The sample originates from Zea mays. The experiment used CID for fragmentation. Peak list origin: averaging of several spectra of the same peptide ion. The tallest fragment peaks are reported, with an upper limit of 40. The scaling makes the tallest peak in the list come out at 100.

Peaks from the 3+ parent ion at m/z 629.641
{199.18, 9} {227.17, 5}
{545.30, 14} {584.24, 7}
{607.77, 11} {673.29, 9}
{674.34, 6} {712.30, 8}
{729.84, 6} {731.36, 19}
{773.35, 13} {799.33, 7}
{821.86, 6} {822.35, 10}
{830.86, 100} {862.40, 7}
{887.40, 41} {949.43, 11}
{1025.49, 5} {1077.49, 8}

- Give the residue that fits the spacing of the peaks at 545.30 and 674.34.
  The distance between the peaks is 129.04, which fits the residue mass of glutamate (E), 129.04.

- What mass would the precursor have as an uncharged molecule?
  It is 1885.901 Da, since (m/z − 1.00728) × 3 gives that value.

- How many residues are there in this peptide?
  Its length is 17 residues.

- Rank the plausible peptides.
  {"IIDSLMHQSMGEGALER": "99%"}

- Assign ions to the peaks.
  545.30 y5
674.34 y6 +E
731.36 y7 +G
862.40 y8 +M
949.43 y9 +S
1077.49 y10 +Q
607.77 y11++ +H
673.29 y12++ +M
729.84 y13++ +L
773.35 y14++ +S
830.86 y15++ +D
887.40 y16++ +I
227.17 b2 +II
1025.49 b9
821.86 y15-H2O++
822.35 y15-NH3++
199.18 a2

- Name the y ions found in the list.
  y5, y6, y7, y8, y9, y10, y11, y12, y13, y14, y15 and y16.

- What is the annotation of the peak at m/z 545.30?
  That peak, m/z 545.30, is y5: the last 5 residues (GALER), charge 1+.

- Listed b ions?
  b2 and b9.